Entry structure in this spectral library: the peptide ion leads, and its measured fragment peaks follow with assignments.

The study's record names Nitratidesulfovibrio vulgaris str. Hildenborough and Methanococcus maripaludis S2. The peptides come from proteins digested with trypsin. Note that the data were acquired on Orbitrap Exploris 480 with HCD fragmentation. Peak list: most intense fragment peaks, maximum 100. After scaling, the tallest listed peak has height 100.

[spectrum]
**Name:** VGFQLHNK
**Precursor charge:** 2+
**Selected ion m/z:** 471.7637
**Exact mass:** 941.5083
#mass;relative abundance %;annotation
101.072;13;imm Q
110.072;45;imm H
120.081;66;imm F
129.067;5;
129.103;44;a2
130.087;9;y1-NH3
147.113;17;y1
157.097;17;b2
157.135;5;
158.094;4;
159.092;24;
165.103;6;
173.129;7;
175.120;24;
177.103;14;internal-GF-CO
185.130;6;
185.166;11;
188.071;30;
201.126;4;
205.098;14;internal-GF
226.120;5;
240.136;4;
244.131;4;y2-NH3
252.109;7;internal-HN
257.140;6;
258.148;4;
261.157;26;y2
271.178;11;
276.135;8;internal-FQ
285.137;5;
304.167;5;b3
311.178;6;
311.672;5;y5-NH3²⁺
321.194;4;
333.158;9;internal-GFQ
376.199;7;
379.212;6;internal-QLH
380.205;5;y3-H2O
381.193;5;y3-NH3
393.719;27;y6²⁺
393.862;5;
394.212;5;
398.217;39;y3
413.716;5;y7-NH3²⁺
415.731;5;
422.228;42;y7²⁺
433.219;5;
439.221;15;
454.243;4;
455.299;5;
493.255;4;internal-QLHN
511.302;36;y4
521.763;5;
522.314;9;
531.325;4;
535.262;10;
535.758;16;
555.309;7;
581.782;5;
582.285;8;
583.297;13;
584.309;4;
589.792;6;
590.292;24;
595.777;4;
600.795;5;
602.326;4;
603.310;6;
603.790;5;
604.287;28;
612.278;5;
613.282;12;
621.349;8;
622.335;23;y5-NH3
637.336;10;
639.359;29;y5
640.352;6;
649.310;4;
658.330;13;
659.388;10;
682.370;5;b6
696.340;4;
697.345;15;
698.339;6;
702.367;12;
708.368;8;
715.359;5;
731.370;23;
751.381;5;
769.404;4;y6-NH3
780.380;5;
786.431;27;y6
795.403;9;
806.457;15;
813.395;9;
814.429;5;
826.427;17;y7-NH3
830.442;5;
843.451;100;y7
896.447;7;
Match probability: 99%